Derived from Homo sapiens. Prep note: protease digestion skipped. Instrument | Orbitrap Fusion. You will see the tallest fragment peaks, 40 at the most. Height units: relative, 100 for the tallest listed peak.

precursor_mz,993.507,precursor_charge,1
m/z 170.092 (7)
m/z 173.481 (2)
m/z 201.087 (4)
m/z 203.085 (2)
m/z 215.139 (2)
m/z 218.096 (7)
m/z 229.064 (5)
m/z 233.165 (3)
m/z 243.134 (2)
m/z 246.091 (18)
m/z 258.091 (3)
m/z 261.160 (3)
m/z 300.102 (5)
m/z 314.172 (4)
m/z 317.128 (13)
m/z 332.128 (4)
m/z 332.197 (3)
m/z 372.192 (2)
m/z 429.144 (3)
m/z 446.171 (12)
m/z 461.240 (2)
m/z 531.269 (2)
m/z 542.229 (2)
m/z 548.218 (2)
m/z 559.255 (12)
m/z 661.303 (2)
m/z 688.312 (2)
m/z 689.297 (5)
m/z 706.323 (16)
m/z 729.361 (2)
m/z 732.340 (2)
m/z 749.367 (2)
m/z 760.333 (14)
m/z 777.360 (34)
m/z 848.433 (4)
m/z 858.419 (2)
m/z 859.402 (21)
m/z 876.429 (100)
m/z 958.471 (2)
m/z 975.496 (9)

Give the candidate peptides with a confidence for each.
NMAELFAVV
Confidence: almost certain

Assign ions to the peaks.
b8 876.429, b7 777.360, b8-NH3 859.402, b2 246.091, b6 706.323, b7-NH3 760.333, b3 317.128, b5 559.255, b4 446.171, precursor-H2O 975.496, a2 218.096, b6-NH3 689.297, int. AEL 314.172, int. AE 201.087, int. MAE 332.128, a8 848.433, b4-NH3 429.144, int. LF 261.160, int. LF-CO 233.165, int. LFA 332.197, int. EL 243.134, int. MA 203.085, b5-NH3 542.229, b8-H2O 858.419, int. EL-CO 215.139, int. AELF 461.240, b6-H2O 688.312, a7 749.367

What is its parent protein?
Vacuolar protein sorting-associated protein 28 homolog (VPS28, Q9UK41), residues 38 to 46.

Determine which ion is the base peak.
At m/z 876.429: b8, corresponding to the first 8 residues (NMAELFAV), charge 1+.

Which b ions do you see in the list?
b2, b3, b4, b5, b6, b7 and b8.